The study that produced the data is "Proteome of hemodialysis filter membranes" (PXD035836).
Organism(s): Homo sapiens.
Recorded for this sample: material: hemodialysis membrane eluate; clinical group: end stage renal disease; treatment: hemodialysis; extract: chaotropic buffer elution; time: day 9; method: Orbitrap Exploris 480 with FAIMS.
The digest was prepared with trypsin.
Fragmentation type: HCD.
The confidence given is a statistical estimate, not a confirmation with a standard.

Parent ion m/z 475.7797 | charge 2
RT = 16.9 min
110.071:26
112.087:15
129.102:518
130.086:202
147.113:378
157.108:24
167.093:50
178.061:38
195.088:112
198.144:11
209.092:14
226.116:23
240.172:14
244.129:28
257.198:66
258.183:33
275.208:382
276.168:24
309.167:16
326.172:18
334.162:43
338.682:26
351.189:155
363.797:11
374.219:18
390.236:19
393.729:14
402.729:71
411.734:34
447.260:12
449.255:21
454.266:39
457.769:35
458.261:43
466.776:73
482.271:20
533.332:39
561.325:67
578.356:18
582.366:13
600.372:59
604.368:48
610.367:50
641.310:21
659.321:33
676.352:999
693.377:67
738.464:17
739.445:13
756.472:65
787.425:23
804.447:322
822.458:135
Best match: GHRPLDKK
Estimated probability: 99%
Calculated monoisotopic mass: 949.5457 Da; Matched intensity: 85%; Cleavages seen: 5 of 7; Source protein: Fibrinogen beta chain (FGB, P02675); Location: 45-52; Protein's organism: Homo sapiens
Fragment matches:
y1+: 147.11
y2+: 275.21
y3+: 390.24
y5+: 600.37
y6+: 756.47
b2+: 195.09
b3+: 351.19
b5+: 561.33
b6+: 676.35
b6++: 338.68
b7+: 804.45
b7++: 402.73
y1-H2O+: 129.10
y1-NH3+: 130.09
y2-H2O+: 257.20
y2-NH3+: 258.18
y5-H2O+: 582.37
y6-H2O+: 738.46
y6-NH3+: 739.45
b3-NH3+: 334.16
b6-NH3+: 659.32
b7-NH3+: 787.43
a2+: 167.09
a5+: 533.33
parent-H2O++: 466.78
int DK: 244.13
int PLD: 326.17
int PLDK: 454.27
int RPLD: 482.27
imm H: 110.07
imm R-NH3: 112.09